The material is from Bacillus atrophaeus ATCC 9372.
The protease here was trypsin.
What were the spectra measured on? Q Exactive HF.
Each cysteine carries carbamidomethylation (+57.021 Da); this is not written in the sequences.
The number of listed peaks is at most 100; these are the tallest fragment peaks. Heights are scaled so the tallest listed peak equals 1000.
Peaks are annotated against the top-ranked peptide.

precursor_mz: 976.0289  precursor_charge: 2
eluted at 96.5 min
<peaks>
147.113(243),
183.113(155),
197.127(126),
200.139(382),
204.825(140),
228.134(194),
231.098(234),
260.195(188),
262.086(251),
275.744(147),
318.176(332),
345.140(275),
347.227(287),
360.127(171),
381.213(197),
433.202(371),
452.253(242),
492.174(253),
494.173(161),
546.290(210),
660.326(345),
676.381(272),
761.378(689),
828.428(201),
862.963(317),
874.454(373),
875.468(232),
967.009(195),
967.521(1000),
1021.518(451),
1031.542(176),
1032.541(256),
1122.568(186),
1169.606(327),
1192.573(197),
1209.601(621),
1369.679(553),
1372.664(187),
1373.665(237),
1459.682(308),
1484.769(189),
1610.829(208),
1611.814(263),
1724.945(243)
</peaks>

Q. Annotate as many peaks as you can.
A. 147.113 is y1, 260.195 is y2, 347.227 is y3, 676.381 is y6, 1032.541 is y9, 1169.606 is y10, 1369.679 is y12, 1610.829 is y15, 228.134 is b2, 381.213 is b4-NH3, 452.253 is b5-NH3, 200.139 is a2, 967.009 is precursor-H2O++, 967.521 is precursor-NH3++

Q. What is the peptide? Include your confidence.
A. QVIGAIAEHQLDSELSLK
Est. probability: 99%
Looks chimeric with: TENM(+15.99)SYSTFITNLDNGK (2+, m/z 975.94): 231.098 is b2, 318.176 is y3, 345.140 is b3, 433.202 is y4, 492.174 is b4, 660.326 is y6, 761.378 is y7, 874.454 is y8, 1122.568 is y10, 1209.601 is y11, 1372.664 is y12